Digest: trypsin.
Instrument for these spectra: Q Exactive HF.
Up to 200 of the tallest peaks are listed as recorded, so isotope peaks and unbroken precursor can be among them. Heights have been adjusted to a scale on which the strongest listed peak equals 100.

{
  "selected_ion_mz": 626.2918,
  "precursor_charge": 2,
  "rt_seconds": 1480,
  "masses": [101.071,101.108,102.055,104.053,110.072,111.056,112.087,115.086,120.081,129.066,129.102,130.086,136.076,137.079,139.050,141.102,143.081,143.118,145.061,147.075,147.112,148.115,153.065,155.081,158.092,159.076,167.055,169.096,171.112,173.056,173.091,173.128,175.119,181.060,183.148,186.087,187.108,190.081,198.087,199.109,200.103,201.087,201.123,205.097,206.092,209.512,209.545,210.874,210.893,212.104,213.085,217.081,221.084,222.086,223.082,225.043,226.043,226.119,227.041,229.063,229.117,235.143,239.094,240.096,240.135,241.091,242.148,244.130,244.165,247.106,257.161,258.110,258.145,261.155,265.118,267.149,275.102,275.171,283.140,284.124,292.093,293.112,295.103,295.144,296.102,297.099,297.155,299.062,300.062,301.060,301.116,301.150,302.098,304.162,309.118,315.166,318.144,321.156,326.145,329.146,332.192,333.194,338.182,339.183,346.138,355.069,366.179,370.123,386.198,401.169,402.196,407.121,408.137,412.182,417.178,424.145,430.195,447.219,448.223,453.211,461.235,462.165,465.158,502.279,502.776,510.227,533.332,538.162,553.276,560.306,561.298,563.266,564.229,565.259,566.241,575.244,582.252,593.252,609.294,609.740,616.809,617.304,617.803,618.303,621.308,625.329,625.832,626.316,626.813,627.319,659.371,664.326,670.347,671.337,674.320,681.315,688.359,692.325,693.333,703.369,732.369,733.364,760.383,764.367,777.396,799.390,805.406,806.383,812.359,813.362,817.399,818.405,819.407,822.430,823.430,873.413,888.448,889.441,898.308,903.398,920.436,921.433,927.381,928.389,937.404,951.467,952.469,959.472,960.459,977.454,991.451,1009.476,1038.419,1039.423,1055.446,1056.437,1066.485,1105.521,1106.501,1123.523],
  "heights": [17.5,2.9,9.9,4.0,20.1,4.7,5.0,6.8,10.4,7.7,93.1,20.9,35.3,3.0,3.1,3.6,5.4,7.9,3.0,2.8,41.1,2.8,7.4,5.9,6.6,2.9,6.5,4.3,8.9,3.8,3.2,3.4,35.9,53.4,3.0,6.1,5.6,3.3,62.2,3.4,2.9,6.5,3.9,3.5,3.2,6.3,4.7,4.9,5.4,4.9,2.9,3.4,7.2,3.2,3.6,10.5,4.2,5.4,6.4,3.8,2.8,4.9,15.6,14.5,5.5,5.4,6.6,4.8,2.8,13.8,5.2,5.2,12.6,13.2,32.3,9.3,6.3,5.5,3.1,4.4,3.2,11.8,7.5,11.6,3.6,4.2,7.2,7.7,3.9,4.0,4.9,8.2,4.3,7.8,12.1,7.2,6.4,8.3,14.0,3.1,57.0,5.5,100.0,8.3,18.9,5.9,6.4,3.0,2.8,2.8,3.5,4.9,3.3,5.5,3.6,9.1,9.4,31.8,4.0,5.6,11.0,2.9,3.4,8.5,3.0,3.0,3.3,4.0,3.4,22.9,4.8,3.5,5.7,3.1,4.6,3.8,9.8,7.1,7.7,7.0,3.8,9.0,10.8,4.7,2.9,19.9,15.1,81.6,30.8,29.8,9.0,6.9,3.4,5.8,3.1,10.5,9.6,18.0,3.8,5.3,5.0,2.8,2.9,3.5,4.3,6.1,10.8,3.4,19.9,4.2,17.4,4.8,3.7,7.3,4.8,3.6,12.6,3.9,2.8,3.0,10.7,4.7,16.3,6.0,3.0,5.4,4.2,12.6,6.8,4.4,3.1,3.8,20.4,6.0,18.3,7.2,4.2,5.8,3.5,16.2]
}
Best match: EYAAEQVEGQK
How sure: fairly high
Modifications: none
Molecular formula: C53H82N14O21
Calculated mass: 1250.5779 Da
Backbone bonds with an ion: 9 of 10
Measured neutral mass: 1250.569 Da
Order taken from the database: E1-Y2
Fragment matches: 101.071 imm(Q); 101.108 imm(K); 102.055 a1; 129.102 y1-H2O; 130.086 y1-NH3; 136.076 imm(Y); 137.079 imm(Y) isotope; 147.112 y1; 148.115 y1 isotope; 257.161 y2-H2O; 258.145 y2-NH3; 265.118 a2; 275.102 b2-H2O; 275.171 y2; 293.112 b2; 315.166 y3-NH3; 329.146 internal AEQ; 332.192 y3; 333.194 y3 isotope; 346.138 b3-H2O; 417.178 b4-H2O; 461.235 y4; 560.306 y5; 564.229 b5; 670.347 y6-H2O; 671.337 y6-NH3; 688.359 y6; 799.390 y7-H2O; 817.399 y7; 818.405 y7 isotope; 819.407 y7 2nd isotope; 888.448 y8; 959.472 y9; 1105.521 y10-NH3